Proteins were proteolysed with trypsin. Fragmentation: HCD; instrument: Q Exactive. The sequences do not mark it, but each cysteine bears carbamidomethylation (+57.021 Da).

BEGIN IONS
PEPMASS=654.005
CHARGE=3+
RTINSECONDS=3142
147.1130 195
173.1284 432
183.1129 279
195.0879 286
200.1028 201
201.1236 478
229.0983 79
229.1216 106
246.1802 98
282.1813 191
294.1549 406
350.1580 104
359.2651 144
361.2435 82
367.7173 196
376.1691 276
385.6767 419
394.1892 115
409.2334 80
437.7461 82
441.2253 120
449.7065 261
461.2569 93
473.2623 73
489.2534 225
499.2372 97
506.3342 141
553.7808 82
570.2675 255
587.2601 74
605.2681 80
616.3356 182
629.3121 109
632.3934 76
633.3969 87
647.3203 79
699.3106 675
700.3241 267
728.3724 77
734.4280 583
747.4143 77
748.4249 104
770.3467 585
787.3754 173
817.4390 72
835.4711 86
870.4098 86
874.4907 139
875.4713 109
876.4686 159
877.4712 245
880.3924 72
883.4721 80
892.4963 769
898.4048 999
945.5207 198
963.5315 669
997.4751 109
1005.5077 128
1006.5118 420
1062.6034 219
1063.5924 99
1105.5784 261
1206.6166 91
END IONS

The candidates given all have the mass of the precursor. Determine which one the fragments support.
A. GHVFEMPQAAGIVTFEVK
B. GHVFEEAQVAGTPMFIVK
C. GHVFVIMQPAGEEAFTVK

Answer B: GHVFEEAQVAGTPMFIVK.

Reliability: very high, 99%
Fragment ions: {"898.4048": "b8", "892.4963": "y8", "699.3106": "b6", "963.5315": "y9", "770.3467": "b7", "734.4280": "y6", "385.6767": "b7++", "294.1549": "b3", "195.0879": "b2", "376.1691": "internal PMF", "449.7065": "b8++", "570.2675": "b5", "489.2534": "internal PMFI", "1062.6034": "y10", "200.1028": "internal AQ", "945.5207": "y9-H2O", "367.7173": "y6++", "147.1130": "y1", "359.2651": "y3", "506.3342": "y4", "874.4907": "y8-H2O", "441.2253": "b4", "997.4751": "b9", "875.4713": "y8-NH3", "350.1580": "b6++", "246.1802": "y2", "499.2372": "b9++", "870.4098": "a8", "835.4711": "y7", "437.7461": "y8-H2O++", "883.4721": "y16++", "409.2334": "y7-H2O++", "229.0983": "internal PM", "473.2623": "y9-H2O++", "880.3924": "b8-H2O"}
Likely interfering peptide: VTVEEDGTITIK (2+), giving b2 201.1236, y3 361.2435, y6 632.3934, y8 876.4686, y9 1005.5077